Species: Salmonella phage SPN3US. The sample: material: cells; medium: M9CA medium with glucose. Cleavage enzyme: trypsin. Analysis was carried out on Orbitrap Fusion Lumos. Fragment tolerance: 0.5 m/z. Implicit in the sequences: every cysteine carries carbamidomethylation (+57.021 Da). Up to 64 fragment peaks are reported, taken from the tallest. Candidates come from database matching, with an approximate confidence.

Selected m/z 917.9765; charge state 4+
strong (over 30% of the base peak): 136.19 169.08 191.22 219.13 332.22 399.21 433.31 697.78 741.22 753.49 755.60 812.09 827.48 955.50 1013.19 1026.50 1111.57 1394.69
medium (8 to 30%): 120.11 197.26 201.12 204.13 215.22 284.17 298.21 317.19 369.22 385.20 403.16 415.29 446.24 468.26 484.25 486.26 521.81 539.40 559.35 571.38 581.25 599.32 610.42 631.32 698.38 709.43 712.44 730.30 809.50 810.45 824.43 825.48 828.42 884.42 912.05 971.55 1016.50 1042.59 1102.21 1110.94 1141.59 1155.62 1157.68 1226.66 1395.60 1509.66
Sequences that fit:
#1 AFITPLSLQAVSGYPVSDSLLDPAAEAAMGHIELGK | 0.99
Modifications: none; Formula: C165H262N40O52S; Theoretical neutral mass: 3667.8807 Da; Precursor error: -1.1 ppm; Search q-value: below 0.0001; Observed mass: 3667.877 Da
Annotated peaks: 204.13 [y2], 317.19 [y3], 446.24 [y4], 559.35 [y5], 753.49 [y7], 884.42 [y8], 955.50 [y9], 1026.50 [y10], 1155.62 [y11], 1226.66 [y12], 1394.69 [y14], 697.78 [y14^2], 1509.66 [y15], 755.60 [y15^2], 812.09 [y16^2], 912.05 [y18^2], 1013.19 [y20^2], 1110.94 [y22^2], 741.22 [y22^3], 219.13 [b2], 332.22 [b3], 433.31 [b4], 730.30 [b7], 971.55 [b9], 486.26 [b9^2], 1042.59 [b10], 521.81 [b10^2], 1141.59 [b11], 571.38 [b11^2], 1102.21 [y22-18^2], 201.12 [b2-18], 415.29 [b4-18], 712.44 [b7-18], 825.48 [b8-18], 191.22 [a2], 120.11 [imm. F], 136.19 [imm. Y], 1395.60 [y14 isotope]